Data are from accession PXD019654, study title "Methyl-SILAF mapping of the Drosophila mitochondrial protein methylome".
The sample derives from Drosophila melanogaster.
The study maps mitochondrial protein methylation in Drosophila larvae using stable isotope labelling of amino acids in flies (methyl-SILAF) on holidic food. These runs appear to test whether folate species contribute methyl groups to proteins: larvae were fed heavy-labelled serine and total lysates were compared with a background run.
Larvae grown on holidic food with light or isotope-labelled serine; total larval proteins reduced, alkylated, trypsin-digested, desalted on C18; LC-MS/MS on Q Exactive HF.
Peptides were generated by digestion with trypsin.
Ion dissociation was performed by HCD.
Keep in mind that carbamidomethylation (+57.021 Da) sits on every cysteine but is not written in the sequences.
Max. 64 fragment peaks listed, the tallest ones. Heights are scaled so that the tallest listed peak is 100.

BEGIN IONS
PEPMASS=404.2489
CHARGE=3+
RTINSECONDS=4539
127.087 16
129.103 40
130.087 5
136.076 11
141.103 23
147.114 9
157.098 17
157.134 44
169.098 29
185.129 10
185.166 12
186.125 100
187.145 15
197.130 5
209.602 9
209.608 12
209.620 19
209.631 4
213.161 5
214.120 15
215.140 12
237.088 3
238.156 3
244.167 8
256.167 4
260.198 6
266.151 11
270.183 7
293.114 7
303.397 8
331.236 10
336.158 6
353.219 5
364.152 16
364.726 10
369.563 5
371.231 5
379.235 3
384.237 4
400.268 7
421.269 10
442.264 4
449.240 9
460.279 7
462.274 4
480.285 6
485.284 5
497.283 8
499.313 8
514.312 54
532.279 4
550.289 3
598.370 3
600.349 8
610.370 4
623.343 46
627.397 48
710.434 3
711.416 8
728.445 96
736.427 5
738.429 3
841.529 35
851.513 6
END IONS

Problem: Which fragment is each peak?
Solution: y1 (147.11); y2 (244.17); y3 (400.27); y4 (514.31); y5 (627.40); y6 (728.45); y6^2+ (364.73); y7 (841.53); y7^2+ (421.27); y9^2+ (499.31); b2 (214.12); y1-18 (129.10); y1-17 (130.09); y4-17 (497.28); y5-17 (610.37); y6-18 (710.43); y6-17 (711.42); a2 (186.13); internal VG (157.10); internal VI-28 (185.17); internal IT-28 (187.15); internal IT-18 (197.13); internal VI (213.16); internal IT (215.14); internal VGV (256.17); internal GVI (270.18); internal GVIT (371.23); internal LNR (384.24); internal TLNR (485.28)

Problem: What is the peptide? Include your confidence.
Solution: NVGVITLNRPK, confident, 99%